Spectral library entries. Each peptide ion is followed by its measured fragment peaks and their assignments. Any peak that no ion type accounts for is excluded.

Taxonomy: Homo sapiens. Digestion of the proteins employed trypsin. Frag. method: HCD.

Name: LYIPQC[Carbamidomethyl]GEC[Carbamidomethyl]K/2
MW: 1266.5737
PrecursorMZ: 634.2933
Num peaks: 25
129.102 7 y1-H2O
133.043 3 imm. C(cam)
136.076 41 imm. Y
147.113 4 y1
198.124 2 internal PQ-CO
211.145 2 internal IP
226.117 10 internal PQ
249.160 100 a2
277.155 59 b2
307.143 12 y2
347.101 3 internal C[Carbamidomethyl]GE
386.151 4 internal PQC[Carbamidomethyl]
418.173 3 y3-H2O
431.164 4 y7-NH3^2
439.678 29 y7^2
493.208 8 y4
507.134 4 internal C[Carbamidomethyl]GEC[Carbamidomethyl]
572.213 12 internal PQC[Carbamidomethyl]GE
636.215 4 y5-NH3
653.237 30 y5
764.267 10 y6-NH3
781.293 11 y6
860.340 4 y7-H2O
878.350 90 y7
991.433 11 y8
Assignment confidence: 99%

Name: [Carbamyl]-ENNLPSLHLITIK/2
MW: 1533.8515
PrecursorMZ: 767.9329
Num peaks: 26
110.071 23 imm. H
129.102 21 y1-H2O
130.087 11 y1-NH3
145.061 15 a1
147.113 20 y1
173.055 39 b1
260.197 9 y2
269.089 5 b2-H2O
287.097 22 b2
342.178 14 internal NNL
361.244 11 y3
364.236 5 internal LHL
373.146 18 a3
384.113 18 b3-NH3
401.142 49 b3
435.236 19 internal PSLH
474.329 11 y4
511.324 12 y9^2
514.227 15 b4
548.317 30 internal PSLHL
587.413 9 y5
661.404 23 internal PSLHLI
724.474 11 y6
924.590 10 y8
1021.638 100 y9
1134.726 7 y10
Assignment confidence: 90%